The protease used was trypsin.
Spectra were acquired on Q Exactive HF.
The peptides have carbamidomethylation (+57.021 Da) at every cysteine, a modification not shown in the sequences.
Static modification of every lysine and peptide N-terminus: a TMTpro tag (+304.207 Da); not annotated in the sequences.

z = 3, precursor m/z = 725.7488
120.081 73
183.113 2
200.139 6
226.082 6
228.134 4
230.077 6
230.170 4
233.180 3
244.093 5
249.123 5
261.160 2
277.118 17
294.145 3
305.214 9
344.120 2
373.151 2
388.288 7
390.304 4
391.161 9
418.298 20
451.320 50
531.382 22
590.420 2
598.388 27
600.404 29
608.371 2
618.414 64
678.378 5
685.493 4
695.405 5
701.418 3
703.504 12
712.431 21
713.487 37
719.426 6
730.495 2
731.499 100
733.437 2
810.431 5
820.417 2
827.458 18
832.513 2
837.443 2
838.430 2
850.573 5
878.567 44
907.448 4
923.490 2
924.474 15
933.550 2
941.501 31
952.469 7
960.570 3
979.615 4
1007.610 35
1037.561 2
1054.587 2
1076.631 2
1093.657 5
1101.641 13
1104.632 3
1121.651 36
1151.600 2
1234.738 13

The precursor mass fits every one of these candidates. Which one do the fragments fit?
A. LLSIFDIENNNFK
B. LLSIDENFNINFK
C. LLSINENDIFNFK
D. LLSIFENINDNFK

D, LLSIFENINDNFK. Counting the matched b and y ions gives 8 for A, 7 for B, 7 for C and 14 for D.

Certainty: confident
Peak labels: 120.081 -> immonium F | 200.139 -> int(NI-CO) | 226.082 -> int(EN-H2O) | 228.134 -> int(NI) | 230.077 -> int(ND) | 244.093 -> int(EN) | 249.123 -> int(FE-CO) | 261.160 -> int(IF) | 277.118 -> int(FE) | 305.214 -> tag ion | 344.120 -> int(NDN) | 373.151 -> int(FEN-H2O) | 390.304 -> a1 | 391.161 -> int(FEN) | 418.298 -> b1 | 451.320 -> y1 | 531.382 -> b2 | 590.420 -> a3 | 598.388 -> y2 | 600.404 -> b3-H2O | 618.414 -> b3 | 695.405 -> y3-NH3 | 703.504 -> a4 | 712.431 -> y3 | 713.487 -> b4-H2O | 731.499 -> b4 | 810.431 -> y4-NH3 | 827.458 -> y4 | 850.573 -> a5 | 878.567 -> b5 | 923.490 -> y5-H2O | 924.474 -> y5-NH3 | 941.501 -> y5 | 979.615 -> a6 | 1007.610 -> b6 | 1037.561 -> y6-NH3 | 1054.587 -> y6 | 1093.657 -> a7 | 1104.632 -> b7-NH3 | 1121.651 -> b7 | 1151.600 -> y7-NH3 | 1234.738 -> b8